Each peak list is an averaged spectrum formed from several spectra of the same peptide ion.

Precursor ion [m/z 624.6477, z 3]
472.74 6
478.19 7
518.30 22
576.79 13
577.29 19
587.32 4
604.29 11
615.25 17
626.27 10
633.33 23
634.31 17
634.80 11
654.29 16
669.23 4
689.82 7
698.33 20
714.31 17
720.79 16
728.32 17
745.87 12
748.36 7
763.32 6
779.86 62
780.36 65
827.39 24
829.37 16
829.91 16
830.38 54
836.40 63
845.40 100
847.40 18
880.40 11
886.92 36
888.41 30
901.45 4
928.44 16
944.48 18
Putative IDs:
1. VTLYQDAHVPDN[Deamidated]FVPR: 0.99
Mods: deamidation on N12
Chemical formula: C85H126N22O26
Theoretical neutral mass: 1870.9214 Da
Intensity explained: 65%
From protein: Phospholipase D alpha 1 (PLD1, Q43270)
Position in protein: 185-200
Species: Zea mays
Order taken from the database: A7-H8, F13-R16
Fragment matches: 472.74 y(8)++; 478.19 int YQDA; 518.30 y(4); 576.79 y(10)++; 577.29 y(10)++ M+1; 587.32 b(5)-H2O; 633.33 y(5); 634.31 y(11)++; 689.82 y(12)-NH3++; 698.33 y(12)++; 748.36 y(6); 779.86 y(13)++; 780.36 y(13)++ M+1; 827.39 y(7)-H2O; 836.40 y(14)++; 845.40 y(7); 886.92 y(15)++; 928.44 b(8); 944.48 y(8)

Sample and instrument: The sample is from Zea mays. These are CID spectra.